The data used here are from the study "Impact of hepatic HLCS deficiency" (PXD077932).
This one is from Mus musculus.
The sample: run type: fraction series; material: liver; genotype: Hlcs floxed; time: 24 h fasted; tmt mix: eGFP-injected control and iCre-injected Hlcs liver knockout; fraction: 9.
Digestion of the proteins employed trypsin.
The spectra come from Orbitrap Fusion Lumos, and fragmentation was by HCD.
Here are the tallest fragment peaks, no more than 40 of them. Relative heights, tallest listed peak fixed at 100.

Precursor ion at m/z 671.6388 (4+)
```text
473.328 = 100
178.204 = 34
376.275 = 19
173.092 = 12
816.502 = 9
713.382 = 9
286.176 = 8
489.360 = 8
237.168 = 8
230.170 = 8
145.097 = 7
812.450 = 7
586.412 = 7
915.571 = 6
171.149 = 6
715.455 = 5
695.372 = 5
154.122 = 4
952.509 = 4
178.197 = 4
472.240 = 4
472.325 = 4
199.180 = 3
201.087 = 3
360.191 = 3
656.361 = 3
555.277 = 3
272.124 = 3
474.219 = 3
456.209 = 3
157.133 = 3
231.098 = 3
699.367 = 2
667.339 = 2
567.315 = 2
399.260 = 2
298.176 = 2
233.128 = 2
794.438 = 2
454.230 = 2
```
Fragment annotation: y2 (473.328); y1 (376.275); b2 (173.092); y5 (816.502); b8 (713.382); b3 (286.176); y2++ (237.168); intact tag (230.170); a2 (145.097); b9 (812.450); y3 (586.412); y6 (915.571); y4 (715.455); b8-H2O (695.372); b11-H2O (952.509); int(AE) (201.087); b7 (656.361); int(AEA) (272.124); int(TE) (231.098); b6-H2O (567.315); b4 (399.260); b9-H2O (794.438)
Potential peptides:
#1 TALLDAAGVASLLTTAEAVVTEIPK(+229.16) (prob. 0.99)
Modified residues: a TMT 6/10/11-plex tag on K25; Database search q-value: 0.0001; Protein: 60 kDa heat shock protein, mitochondrial (Hspd1, P63038); Taxon: Mus musculus; Order not fixed by the main ion series: T1-A2, D5-A7, A10-V19